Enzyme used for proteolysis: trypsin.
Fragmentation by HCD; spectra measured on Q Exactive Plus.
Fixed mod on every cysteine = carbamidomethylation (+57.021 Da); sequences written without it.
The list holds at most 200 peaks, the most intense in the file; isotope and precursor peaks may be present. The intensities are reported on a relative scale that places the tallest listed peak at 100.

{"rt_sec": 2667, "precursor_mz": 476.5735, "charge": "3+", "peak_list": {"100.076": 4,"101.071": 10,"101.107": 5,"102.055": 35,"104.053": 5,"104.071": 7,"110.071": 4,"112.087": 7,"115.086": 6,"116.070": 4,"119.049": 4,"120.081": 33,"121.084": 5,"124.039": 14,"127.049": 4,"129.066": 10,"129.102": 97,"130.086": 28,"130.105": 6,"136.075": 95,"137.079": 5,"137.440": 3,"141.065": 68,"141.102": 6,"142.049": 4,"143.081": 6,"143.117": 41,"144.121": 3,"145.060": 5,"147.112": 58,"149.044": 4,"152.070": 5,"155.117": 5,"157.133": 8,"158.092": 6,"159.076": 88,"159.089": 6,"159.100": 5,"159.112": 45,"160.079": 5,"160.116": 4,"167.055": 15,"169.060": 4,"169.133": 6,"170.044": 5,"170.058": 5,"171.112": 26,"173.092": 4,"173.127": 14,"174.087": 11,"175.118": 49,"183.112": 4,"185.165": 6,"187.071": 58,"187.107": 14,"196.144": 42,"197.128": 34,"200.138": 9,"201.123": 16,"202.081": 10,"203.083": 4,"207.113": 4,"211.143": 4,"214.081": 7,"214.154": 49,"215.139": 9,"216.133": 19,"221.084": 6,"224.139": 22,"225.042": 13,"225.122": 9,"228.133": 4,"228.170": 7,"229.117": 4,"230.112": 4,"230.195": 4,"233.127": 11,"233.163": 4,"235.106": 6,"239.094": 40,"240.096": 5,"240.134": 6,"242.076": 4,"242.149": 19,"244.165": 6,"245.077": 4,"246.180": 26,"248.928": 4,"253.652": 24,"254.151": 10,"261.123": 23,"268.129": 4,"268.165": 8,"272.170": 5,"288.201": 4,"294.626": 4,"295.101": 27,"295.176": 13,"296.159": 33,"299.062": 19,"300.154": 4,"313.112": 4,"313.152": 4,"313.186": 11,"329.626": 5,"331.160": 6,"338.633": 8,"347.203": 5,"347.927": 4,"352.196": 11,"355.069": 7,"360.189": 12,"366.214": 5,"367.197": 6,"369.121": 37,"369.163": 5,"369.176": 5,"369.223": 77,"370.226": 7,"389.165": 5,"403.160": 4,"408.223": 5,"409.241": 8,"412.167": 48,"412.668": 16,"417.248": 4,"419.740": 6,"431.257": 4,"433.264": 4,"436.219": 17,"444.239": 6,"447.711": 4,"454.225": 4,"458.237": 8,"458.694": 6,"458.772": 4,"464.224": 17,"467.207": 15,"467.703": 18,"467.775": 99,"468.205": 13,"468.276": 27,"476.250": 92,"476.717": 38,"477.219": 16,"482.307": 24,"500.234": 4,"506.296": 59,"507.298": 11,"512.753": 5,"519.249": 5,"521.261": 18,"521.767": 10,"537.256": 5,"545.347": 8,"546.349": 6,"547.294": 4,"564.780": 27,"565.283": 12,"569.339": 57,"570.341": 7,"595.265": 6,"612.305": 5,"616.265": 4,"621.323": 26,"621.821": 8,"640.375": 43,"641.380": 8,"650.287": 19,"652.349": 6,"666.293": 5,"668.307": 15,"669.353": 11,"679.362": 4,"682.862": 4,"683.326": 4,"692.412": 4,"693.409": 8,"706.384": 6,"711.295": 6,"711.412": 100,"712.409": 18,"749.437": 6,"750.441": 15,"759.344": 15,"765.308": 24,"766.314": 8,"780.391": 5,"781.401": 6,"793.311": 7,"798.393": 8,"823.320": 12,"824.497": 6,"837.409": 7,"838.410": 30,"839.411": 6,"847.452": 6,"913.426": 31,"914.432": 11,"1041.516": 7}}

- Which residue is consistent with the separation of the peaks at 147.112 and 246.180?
  Observed difference: 99.068. Matching residue: valine (V). Residue mass: 99.068.

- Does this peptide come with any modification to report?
  No, none to report.

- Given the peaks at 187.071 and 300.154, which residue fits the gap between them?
  The spacing of 113.083 matches leucine or isoleucine (L/I), whose residue mass is 113.084.

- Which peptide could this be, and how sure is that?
  GELSKDEYPYVK (secure, 99%)

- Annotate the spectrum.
  y1 147.112 | y2 246.180 | y3 409.241 | y4 506.296 | y4²⁺ 253.652 | y5 669.353 | y6 798.393 | y7 913.426 | y8 1041.516 | y8²⁺ 521.261 | y9²⁺ 564.780 | y10²⁺ 621.323 | b2 187.071 | b3 300.154 | b7 759.344 | y1-H2O 129.102 | y1-NH3 130.086 | y2-H2O 228.170 | y6-H2O 780.391 | y8-NH3²⁺ 512.753 | b2-H2O 169.060 | b4-H2O 369.176 | b6-H2O 612.305 | a2 159.076 | internal SKD-H2O 313.152 | internal SKD 331.160 | internal PYV 360.189 | immonium K 101.107 | immonium E 102.055 | immonium Y 136.075 | y1-H2O M+1 130.105 | immonium Y M+1 137.079 | y4²⁺ M+1 254.151 | y4 M+1 507.298 | y8²⁺ M+1 521.767 | y9²⁺ M+1 565.283 | y10²⁺ M+1 621.821 | y7 M+1 914.432

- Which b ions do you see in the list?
  b2, b3 and b7.

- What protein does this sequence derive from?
  SM/Sec1-family protein (AXG93_4831s1540, A0A176WAF1), residues 529 to 540; the same sequence is also encoded elsewhere (other genes: 1).